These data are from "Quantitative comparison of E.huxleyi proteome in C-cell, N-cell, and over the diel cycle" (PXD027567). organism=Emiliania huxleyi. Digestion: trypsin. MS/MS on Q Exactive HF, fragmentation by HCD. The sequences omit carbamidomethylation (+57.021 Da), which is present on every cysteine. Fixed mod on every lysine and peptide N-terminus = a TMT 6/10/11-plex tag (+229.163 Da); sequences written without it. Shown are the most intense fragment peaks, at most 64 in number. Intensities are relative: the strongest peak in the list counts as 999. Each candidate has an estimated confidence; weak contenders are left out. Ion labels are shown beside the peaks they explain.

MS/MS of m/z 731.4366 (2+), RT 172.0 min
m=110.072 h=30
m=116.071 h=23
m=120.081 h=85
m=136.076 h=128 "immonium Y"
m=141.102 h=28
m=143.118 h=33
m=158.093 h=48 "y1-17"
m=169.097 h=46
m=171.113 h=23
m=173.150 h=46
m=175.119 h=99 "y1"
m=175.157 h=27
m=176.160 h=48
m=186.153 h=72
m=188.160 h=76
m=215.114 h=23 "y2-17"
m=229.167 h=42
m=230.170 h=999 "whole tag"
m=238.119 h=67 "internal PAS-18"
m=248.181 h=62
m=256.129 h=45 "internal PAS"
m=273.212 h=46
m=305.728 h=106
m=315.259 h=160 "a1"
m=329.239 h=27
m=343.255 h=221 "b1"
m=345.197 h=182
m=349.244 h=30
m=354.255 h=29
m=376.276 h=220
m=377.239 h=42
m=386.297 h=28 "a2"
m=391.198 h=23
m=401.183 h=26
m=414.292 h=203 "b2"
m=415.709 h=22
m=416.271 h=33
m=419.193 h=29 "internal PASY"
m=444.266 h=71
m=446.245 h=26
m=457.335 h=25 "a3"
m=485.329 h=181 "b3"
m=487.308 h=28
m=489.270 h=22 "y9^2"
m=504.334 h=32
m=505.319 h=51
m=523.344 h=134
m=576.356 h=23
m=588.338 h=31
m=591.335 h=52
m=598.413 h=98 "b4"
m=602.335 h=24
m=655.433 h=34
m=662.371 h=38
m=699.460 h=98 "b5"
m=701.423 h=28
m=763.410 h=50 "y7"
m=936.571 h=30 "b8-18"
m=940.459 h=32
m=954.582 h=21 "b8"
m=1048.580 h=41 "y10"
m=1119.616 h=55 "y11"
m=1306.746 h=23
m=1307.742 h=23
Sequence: LAALTPASYIGR [very high]
Formula: C64[13C]4H113N16[15N]O18
Mass error: +2.2 ppm
Intensity explained: 56%
Backbone bonds with an ion: 7 of 11
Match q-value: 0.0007
Protein: Adenylosuccinate lyase PurB C-terminal domain-containing protein (EMIHUDRAFT_458298, R1EFT0)
Location: 63-74
Species: Emiliania huxleyi
Neutral mass: 1460.859 Da
Stretches of unproven order: P6-S8, Y9-G11